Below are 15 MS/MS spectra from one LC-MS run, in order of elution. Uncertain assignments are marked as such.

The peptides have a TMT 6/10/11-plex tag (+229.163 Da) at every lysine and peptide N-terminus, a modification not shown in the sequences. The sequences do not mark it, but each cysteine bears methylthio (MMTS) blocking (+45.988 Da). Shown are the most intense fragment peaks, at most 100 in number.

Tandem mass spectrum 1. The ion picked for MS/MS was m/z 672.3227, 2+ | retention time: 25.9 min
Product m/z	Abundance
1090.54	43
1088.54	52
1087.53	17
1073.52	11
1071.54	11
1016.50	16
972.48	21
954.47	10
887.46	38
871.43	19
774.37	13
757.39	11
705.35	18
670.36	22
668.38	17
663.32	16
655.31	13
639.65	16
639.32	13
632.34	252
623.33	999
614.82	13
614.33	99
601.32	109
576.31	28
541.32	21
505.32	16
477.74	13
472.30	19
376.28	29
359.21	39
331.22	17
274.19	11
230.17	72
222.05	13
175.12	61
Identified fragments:
- y1, 175.12
- y2, 274.19
- y5, 576.31
- y6, 705.35
- b1, 359.21
- b2, 472.30
- y7-H3PO4, 774.37
- y8-H3PO4, 887.46
- b3-H3PO4, 541.32
- b4-H3PO4, 670.36
- b5-H3PO4, 757.39
- b6-H3PO4, 871.43
- b7-H3PO4, 972.48
- b8-H3PO4, 1071.54
- a1, 331.22
- prec-H3PO4^2+, 623.33
- prec-H2O^2+, 663.32
- tag ion, 230.17
Likeliest peptide: ELS[+79.9663]ESNTVR, probability 0.99

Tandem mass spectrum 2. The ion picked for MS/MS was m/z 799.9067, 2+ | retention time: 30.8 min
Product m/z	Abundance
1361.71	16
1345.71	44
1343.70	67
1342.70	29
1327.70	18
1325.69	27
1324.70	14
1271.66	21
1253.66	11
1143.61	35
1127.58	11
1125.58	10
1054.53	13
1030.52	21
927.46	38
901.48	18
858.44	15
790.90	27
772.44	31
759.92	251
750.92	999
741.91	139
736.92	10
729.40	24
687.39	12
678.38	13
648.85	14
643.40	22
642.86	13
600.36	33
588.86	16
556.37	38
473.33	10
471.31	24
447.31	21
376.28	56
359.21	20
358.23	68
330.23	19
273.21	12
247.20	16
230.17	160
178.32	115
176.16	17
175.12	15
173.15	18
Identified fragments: no assignments
Likeliest peptide: unidentified

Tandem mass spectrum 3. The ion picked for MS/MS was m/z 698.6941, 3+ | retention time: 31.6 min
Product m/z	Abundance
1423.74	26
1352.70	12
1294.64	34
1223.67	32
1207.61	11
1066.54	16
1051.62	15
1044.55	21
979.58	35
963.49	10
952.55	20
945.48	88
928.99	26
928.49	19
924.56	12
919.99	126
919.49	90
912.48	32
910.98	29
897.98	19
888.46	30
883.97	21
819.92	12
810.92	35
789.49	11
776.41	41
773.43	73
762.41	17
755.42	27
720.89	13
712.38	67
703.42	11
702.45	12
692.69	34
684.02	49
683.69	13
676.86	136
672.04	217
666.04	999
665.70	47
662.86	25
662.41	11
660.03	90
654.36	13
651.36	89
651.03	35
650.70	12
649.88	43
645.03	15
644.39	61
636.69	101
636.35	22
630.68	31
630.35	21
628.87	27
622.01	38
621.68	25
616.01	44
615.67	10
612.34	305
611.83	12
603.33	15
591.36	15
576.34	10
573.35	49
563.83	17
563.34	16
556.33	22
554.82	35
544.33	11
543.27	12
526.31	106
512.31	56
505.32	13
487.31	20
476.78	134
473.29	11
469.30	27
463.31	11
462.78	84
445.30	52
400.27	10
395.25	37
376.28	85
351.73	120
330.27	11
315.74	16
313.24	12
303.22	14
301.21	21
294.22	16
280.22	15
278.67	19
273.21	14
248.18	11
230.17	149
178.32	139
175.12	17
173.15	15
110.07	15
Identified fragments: no assignments
Likeliest peptide: none found

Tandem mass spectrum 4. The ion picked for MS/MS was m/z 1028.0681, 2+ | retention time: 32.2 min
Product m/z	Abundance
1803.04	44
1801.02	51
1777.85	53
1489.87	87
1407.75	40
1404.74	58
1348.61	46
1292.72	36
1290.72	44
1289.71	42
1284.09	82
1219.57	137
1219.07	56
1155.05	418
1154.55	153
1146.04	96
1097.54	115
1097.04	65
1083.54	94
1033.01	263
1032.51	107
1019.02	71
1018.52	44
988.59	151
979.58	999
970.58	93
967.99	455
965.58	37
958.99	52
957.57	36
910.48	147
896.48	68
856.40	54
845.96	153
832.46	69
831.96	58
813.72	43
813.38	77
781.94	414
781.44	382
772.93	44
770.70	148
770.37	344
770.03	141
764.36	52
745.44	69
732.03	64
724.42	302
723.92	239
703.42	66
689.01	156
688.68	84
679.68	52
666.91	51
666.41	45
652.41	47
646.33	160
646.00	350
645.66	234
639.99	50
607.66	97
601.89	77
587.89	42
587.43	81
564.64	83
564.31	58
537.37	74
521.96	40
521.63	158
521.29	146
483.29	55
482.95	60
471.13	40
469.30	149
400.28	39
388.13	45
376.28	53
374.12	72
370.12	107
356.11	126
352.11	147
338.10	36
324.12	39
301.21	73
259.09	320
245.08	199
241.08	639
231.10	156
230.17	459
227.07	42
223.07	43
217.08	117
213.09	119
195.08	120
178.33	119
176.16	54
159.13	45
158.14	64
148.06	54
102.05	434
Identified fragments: no assignments
Likeliest peptide: none found

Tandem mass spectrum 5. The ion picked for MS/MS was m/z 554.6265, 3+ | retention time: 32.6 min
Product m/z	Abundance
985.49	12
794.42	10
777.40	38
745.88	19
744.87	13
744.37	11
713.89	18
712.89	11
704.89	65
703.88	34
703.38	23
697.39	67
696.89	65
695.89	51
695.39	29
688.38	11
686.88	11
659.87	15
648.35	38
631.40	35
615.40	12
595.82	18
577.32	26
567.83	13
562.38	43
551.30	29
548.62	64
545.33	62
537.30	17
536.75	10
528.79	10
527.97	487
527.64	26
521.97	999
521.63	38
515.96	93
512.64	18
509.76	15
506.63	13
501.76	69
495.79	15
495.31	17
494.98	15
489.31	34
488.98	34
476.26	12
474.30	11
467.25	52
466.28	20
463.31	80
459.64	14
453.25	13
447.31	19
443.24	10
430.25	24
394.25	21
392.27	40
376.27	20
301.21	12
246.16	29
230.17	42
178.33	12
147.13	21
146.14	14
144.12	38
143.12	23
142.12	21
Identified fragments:
- y1, 376.27
- y2, 463.31
- y3, 562.38
- y5^2+, 443.24
- b3, 648.35
- b4, 777.40
- b5^2+, 467.25
- y4-H3PO4, 631.40
- y5-H3PO4^2+, 394.25
- b6-H3PO4^2+, 501.76
- b7-H3PO4^2+, 551.30
- prec-H3PO4^3+, 521.97
- prec-H2O^3+, 548.62
- tag ion, 230.17
Likeliest peptide: CRLERS[+79.9663]VSK, probability 0.65

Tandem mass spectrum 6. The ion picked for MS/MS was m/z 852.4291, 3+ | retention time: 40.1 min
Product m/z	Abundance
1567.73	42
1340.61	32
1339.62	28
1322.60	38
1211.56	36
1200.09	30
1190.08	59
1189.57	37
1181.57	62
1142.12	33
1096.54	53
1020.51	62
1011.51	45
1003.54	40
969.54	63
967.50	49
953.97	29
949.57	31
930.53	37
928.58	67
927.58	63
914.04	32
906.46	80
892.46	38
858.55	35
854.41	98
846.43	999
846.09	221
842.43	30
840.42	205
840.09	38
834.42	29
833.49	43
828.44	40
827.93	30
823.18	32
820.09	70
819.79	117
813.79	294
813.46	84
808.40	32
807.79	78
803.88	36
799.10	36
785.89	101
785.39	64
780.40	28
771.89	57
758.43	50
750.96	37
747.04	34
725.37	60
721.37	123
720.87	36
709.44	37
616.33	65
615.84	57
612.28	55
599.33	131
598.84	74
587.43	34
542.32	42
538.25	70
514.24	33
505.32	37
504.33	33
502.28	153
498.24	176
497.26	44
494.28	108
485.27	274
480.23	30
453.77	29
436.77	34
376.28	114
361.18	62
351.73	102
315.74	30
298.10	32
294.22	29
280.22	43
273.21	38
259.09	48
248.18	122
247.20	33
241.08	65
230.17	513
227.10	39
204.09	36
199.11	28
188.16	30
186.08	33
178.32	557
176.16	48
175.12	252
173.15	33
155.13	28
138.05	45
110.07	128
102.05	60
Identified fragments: no assignments
Likeliest peptide: no peptide assigned

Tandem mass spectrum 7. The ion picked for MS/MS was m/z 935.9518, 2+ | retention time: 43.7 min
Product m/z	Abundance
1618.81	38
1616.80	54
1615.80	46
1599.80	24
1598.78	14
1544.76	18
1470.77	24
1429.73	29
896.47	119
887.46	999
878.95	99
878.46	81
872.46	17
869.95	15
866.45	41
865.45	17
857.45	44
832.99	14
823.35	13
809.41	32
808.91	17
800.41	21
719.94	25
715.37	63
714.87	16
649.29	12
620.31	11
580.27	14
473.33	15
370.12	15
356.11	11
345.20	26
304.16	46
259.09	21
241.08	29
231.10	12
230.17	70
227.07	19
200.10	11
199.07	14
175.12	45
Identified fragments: no assignments
Likeliest peptide: none found

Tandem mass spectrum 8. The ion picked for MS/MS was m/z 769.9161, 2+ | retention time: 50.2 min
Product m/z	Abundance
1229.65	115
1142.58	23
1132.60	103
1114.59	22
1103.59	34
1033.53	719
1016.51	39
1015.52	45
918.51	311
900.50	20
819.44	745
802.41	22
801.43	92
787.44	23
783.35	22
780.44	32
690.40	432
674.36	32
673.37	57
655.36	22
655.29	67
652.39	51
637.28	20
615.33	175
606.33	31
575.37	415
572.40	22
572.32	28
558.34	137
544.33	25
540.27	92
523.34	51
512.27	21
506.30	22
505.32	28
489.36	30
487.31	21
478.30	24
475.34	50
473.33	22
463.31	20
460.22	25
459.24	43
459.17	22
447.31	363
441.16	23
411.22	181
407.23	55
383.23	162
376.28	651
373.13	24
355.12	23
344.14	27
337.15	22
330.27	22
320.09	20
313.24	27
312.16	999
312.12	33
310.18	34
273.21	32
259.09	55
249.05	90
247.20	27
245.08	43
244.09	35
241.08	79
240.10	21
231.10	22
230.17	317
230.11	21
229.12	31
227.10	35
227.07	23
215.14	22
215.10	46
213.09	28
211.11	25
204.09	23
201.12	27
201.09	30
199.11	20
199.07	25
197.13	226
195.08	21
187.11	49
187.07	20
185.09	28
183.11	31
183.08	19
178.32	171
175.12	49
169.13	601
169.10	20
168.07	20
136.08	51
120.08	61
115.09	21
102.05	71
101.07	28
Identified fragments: no assignments
Likeliest peptide: unknown

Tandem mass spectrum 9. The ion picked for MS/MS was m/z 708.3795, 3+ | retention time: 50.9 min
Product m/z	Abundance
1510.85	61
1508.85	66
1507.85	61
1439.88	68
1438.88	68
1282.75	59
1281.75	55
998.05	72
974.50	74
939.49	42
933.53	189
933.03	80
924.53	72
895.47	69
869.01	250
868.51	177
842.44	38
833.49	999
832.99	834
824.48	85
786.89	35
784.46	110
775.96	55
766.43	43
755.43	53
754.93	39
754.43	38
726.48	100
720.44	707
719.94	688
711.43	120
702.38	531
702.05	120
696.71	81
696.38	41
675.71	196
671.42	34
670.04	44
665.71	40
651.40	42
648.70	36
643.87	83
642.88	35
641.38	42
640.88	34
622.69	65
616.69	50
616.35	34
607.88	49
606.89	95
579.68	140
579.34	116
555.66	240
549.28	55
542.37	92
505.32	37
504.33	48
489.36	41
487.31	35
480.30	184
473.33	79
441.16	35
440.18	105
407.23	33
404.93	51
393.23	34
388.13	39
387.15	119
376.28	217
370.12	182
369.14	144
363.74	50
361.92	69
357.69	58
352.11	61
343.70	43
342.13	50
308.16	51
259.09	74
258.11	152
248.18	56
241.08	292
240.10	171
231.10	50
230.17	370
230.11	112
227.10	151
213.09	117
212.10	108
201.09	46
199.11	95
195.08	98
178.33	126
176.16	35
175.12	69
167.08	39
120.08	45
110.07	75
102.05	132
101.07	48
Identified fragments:
- y1, 376.28
- y2, 504.33
- y3, 651.40
- y4, 766.43
- y5, 895.47
- b3^2+, 308.16
- b4^2+, 357.69
- b5^2+, 407.23
- y2-NH3, 487.31
- b8-H2O^2+, 549.28
- imm Q, 101.07
- imm E, 102.05
- imm H, 110.07
- imm F, 120.08
- tag ion, 230.17
Likeliest peptide: THM[+15.9949]VVSNTLEDFQK, probability 0.75

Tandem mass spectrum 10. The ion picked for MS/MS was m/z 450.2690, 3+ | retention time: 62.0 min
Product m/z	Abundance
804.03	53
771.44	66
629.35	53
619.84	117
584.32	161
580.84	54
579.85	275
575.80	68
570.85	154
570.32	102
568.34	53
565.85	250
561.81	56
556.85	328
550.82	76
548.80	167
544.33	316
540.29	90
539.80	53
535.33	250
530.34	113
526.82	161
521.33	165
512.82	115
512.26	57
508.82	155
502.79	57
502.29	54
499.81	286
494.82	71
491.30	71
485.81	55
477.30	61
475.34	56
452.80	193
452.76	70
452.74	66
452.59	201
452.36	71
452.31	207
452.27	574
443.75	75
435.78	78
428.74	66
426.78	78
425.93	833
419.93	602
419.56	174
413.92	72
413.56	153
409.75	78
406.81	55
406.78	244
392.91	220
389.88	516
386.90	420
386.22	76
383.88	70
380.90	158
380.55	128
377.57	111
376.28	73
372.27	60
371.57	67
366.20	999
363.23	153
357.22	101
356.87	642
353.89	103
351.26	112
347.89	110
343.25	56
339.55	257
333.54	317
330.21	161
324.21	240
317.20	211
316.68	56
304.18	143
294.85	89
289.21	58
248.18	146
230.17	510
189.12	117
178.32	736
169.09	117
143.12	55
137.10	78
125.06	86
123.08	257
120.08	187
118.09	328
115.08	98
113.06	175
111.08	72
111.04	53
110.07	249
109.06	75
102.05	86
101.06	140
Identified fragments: no assignments
Likeliest peptide: no confident match

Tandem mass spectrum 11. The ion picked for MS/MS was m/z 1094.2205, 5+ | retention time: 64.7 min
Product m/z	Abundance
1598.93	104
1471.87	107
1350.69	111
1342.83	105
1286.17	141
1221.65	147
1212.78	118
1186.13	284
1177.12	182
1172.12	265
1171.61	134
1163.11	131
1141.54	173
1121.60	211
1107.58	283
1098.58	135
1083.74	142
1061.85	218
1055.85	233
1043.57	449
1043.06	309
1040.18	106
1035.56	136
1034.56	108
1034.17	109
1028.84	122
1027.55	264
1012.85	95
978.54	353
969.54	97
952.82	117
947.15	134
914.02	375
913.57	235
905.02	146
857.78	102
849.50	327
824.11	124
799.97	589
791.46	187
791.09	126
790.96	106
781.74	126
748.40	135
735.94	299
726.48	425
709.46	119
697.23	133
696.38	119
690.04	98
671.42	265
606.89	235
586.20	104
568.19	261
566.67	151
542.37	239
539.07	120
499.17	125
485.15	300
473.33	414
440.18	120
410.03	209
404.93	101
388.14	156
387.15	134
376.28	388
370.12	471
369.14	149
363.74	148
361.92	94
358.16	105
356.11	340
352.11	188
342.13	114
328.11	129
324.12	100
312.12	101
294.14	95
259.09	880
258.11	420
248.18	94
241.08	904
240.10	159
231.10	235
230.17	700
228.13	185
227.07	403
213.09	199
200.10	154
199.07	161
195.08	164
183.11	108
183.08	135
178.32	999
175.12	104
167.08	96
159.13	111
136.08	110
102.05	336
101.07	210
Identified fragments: no assignments
Likeliest peptide: unassigned

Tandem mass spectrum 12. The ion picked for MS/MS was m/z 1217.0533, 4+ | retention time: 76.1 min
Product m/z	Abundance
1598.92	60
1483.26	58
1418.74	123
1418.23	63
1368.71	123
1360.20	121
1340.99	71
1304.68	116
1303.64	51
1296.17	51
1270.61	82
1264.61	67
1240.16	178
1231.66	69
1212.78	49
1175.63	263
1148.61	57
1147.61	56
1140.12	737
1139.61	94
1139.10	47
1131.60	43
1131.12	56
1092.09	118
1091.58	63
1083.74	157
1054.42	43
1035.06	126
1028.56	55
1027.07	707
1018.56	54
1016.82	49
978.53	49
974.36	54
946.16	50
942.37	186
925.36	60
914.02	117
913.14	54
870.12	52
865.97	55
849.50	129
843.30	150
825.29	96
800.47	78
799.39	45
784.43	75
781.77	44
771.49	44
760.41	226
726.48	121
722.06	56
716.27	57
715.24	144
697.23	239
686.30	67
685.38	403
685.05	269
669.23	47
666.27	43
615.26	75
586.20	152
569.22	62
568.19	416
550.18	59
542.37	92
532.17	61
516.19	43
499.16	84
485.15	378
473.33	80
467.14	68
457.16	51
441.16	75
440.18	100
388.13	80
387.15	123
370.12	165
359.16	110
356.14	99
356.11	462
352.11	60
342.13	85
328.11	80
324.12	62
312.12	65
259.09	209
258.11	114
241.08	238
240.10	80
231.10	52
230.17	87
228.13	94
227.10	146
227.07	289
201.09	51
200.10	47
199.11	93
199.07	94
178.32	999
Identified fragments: no assignments
Likeliest peptide: no reliable match

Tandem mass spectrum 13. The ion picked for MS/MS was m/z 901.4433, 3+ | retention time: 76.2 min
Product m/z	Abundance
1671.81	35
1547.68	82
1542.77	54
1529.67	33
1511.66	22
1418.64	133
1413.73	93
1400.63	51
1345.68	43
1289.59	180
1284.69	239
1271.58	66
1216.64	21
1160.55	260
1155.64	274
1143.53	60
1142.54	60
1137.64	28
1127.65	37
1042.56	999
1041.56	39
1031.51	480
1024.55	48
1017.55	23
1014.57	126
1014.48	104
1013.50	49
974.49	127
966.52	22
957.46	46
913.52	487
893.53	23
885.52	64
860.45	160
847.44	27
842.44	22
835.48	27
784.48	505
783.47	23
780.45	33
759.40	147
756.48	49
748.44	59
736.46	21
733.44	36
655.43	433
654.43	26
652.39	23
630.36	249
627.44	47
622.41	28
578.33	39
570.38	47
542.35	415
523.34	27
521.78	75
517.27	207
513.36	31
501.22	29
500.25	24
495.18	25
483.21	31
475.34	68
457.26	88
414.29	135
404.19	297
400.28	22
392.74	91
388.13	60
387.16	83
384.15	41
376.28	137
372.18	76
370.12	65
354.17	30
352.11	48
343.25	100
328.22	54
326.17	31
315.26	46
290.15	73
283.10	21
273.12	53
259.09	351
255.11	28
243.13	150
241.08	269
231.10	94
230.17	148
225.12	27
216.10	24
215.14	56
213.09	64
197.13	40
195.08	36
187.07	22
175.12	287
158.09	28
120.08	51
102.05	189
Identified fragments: no assignments
Likeliest peptide: unassigned

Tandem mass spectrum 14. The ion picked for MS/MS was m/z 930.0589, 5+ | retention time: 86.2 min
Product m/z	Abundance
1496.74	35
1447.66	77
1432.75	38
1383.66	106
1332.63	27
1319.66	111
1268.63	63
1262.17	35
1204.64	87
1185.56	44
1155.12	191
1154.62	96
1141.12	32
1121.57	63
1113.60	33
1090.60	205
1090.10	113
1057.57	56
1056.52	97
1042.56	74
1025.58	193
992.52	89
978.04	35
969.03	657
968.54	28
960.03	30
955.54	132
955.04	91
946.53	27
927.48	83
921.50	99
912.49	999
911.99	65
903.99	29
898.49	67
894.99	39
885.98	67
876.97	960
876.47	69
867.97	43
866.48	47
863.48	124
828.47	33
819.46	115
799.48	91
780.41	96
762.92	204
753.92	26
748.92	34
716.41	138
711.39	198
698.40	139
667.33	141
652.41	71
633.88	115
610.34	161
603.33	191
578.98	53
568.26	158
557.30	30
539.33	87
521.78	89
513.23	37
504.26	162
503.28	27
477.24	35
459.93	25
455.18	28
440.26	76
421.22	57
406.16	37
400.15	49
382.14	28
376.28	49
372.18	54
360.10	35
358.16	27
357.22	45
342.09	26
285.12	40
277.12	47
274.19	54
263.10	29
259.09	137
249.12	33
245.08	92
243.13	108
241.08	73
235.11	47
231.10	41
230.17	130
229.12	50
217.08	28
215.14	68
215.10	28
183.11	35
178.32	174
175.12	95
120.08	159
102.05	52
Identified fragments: no assignments
Likeliest peptide: unassigned

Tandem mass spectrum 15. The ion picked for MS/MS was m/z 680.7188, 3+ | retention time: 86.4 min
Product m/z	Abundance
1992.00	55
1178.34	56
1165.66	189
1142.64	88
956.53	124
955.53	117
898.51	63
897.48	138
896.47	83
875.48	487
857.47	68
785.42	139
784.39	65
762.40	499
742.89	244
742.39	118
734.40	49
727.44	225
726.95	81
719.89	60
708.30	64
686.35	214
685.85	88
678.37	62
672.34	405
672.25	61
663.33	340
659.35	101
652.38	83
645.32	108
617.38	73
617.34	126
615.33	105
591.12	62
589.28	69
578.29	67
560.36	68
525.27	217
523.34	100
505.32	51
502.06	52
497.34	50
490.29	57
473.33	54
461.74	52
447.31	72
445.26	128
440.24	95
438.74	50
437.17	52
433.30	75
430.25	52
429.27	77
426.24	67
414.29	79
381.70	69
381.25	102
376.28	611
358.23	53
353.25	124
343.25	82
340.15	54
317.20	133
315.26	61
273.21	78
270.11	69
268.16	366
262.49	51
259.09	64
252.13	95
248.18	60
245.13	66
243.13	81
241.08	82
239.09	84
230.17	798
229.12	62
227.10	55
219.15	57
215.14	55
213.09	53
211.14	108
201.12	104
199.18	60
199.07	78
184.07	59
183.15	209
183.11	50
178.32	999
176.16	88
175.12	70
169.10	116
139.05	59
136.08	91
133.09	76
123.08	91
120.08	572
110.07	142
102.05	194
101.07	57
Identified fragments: no assignments
Likeliest peptide: no confident match

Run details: The analysed material came from Mus musculus. Sample details: strain: C57BL/6J; material: quadriceps muscle; extract: TiO2 phosphopeptide enrichment (acetyl-lysine flow-through); sex: female; mixed groups: young, aged, aged + Corylin, pooled reference. The protease used was trypsin. The instrument used was Orbitrap Fusion Lumos.